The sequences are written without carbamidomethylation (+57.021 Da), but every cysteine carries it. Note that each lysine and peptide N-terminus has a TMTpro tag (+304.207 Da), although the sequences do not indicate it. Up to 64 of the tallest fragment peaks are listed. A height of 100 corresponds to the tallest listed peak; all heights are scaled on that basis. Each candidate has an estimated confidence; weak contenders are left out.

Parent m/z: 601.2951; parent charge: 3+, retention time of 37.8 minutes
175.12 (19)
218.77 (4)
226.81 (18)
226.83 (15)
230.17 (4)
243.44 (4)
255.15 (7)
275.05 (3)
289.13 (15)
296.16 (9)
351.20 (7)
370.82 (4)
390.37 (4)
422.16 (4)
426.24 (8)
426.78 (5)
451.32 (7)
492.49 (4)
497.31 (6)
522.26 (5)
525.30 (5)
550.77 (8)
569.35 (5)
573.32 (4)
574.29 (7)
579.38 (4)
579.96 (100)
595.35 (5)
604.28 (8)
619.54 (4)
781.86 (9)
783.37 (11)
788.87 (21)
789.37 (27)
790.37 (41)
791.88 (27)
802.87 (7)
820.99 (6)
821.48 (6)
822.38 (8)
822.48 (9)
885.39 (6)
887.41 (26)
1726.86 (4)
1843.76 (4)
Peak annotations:
y1	175.12
a2	497.31
y8 2+	522.26
b2	525.30
precursor-CH4SO 3+	579.96
y5	604.28
y7	887.41
Shortlist:
1) GYSM(ox)RPWSNNNR [0.99]
Mods: oxidation on M4
Intensity explained: 33%
Cleavages seen: 5 of 11
Taxon: Bdellovibrio bacteriovorus
Observed mass: 1800.863 Da
Stretches of unproven order: G1-Y2, S3-M4, P6-W7, S8-N11

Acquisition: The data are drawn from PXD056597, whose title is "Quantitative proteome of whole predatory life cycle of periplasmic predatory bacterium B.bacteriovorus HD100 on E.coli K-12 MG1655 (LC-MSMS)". Species of origin: Bdellovibrio bacteriovorus HD100. Sample conditions: strain: HD100 and K-12 MG1655; material: cell pellet; genotype: wild type; medium: Ca/HEPES buffer. Proteolysis: trypsin. Recorded on Orbitrap Fusion Lumos.